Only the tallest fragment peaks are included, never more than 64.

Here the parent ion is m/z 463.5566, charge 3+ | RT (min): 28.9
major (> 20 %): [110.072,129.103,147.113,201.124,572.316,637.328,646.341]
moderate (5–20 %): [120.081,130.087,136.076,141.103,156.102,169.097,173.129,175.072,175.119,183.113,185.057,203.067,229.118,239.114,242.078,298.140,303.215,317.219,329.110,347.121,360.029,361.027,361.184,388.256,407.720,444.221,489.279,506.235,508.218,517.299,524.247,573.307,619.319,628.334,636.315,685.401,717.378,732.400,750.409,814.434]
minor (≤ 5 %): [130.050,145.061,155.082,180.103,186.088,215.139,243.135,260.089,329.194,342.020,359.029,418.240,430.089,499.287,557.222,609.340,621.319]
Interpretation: DIDSGSPAEEAGLK [0.99]
Mods: none; Formula: C57H93N15O25; Precursor mass error: +0.9 ppm; Intensity explained: 43%; Backbone bonds with an ion: 8 of 13
Peak annotations: 201.124 = a2, 129.103 = y1-H2O, 147.113 = y1, 646.341 = y6, 388.256 = y4, 717.378 = y7, 130.087 = y1-NH3, 814.434 = y8, 242.078 = int. DSG-H2O, 229.118 = b2, 317.219 = y3, 517.299 = y5, 407.720 = y8++, 628.334 = y6-H2O, 347.121 = int. DSGS, 298.140 = int. PAE, 260.089 = int. DSG, 499.287 = y5-H2O, 557.222 = b6-H2O
Likely also present: HTVGELLM(+15.99)ADRK (3+, m/z 462.58): 239.114 = b2, 303.215 = y2, 418.240 = y3, 489.279 = y4, 524.247 = b5, 636.315 = y5, 637.328 = b6

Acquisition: The sample material stems from Homo sapiens. The digesting enzyme was trypsin. MS2 fragmentation method: HCD.